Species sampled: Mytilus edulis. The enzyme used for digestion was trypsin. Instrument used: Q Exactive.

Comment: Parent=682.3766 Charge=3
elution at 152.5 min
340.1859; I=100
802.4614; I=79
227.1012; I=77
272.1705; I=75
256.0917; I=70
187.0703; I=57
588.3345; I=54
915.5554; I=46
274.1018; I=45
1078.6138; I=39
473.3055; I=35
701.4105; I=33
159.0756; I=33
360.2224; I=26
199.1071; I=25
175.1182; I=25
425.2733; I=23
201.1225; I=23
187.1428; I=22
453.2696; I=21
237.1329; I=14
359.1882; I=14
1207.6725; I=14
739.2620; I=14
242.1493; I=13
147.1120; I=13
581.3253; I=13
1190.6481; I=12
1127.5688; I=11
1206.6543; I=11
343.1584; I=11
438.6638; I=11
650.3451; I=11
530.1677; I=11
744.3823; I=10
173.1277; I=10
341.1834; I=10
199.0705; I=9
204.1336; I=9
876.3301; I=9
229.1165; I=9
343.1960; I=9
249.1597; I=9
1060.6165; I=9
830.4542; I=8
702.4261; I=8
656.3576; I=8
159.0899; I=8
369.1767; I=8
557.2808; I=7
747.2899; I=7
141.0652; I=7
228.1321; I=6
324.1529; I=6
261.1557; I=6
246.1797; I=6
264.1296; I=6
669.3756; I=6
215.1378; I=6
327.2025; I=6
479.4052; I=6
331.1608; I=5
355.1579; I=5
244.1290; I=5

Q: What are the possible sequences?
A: GESLPELIQYLTIDLNVK [high]

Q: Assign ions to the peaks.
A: 147.1120 [y1+], 159.0756 [a2+], 173.1277 [SL-CO internal], 187.0703 [b2+], 187.1428 [LT-CO internal], 199.1071 [PE-CO internal], 201.1225 [SL internal], 215.1378 [LT internal], 227.1012 [PE internal], 228.1321 [LN internal], 229.1165 [ID internal], 242.1493 [IQ internal], 246.1797 [y2+], 256.0917 [b3-H2O+], 274.1018 [b3+], 327.2025 [LNV internal], 340.1859 [LPE internal], 343.1584 [DLN internal], 343.1960 [y3-NH3+], 360.2224 [y3+], 369.1767 [b4-H2O+], 453.2696 [LPEL internal], 473.3055 [y4+], 581.3253 [PELIQ internal], 588.3345 [y5+], 701.4105 [y6+], 802.4614 [y7+], 1078.6138 [y9+]

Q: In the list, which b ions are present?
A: b2 and b3.

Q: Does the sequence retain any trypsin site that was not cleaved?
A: No site was missed.

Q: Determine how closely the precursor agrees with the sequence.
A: With a calculated m/z of 682.3770, the error comes to -0.6 ppm.